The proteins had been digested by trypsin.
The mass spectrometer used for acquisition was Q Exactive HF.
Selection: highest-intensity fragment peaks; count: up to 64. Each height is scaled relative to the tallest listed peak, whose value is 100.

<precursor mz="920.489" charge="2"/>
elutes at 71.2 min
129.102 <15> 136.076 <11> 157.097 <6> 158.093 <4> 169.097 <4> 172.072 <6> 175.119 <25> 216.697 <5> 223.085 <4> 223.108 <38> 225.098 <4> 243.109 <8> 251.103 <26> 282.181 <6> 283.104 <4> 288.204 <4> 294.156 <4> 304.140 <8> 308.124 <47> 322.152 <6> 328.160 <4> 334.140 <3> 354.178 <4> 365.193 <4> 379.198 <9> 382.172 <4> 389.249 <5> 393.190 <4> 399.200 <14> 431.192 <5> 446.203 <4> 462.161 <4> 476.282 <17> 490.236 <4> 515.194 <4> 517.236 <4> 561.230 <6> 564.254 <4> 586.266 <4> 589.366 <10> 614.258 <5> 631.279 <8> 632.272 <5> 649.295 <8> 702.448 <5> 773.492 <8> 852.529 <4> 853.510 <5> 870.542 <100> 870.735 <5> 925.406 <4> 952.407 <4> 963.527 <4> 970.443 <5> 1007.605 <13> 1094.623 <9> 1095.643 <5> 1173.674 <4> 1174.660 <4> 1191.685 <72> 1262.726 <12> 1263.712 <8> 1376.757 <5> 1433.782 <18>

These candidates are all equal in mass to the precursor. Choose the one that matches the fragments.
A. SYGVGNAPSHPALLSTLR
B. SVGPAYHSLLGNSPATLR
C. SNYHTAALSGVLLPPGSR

It's A: SYGVGNAPSHPALLSTLR. Matched b and y ions: 18 for A, 3 for B and 2 for C.

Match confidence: very strong
Fragment ions: y1 175.12 | y2 288.20 | y3 389.25 | y4 476.28 | y5 589.37 | y6 702.45 | y7 773.49 | y8 870.54 | y9 1007.61 | y10 1094.62 | y11 1191.69 | y12 1262.73 | y13 1376.76 | y14 1433.78 | b2 251.10 | b3 308.12 | b7 649.30 | b10 970.44 | y1-NH3 158.09 | y8-H2O 852.53 | y8-NH3 853.51 | y11-H2O 1173.67 | y11-NH3 1174.66 | b5-H2O 446.20 | b6-NH3 561.23 | b7-H2O 631.28 | b7-NH3 632.27 | a2 223.11 | internal GV-CO 129.10 | internal GV 157.10 | internal AP 169.10 | internal GN 172.07 | internal SH 225.10 | internal GNA 243.11 | internal PAL 282.18 | internal PSH-H2O 304.14 | internal PSH 322.15 | internal GVGN 328.16 | internal APSH 393.19 | immonium Y 136.08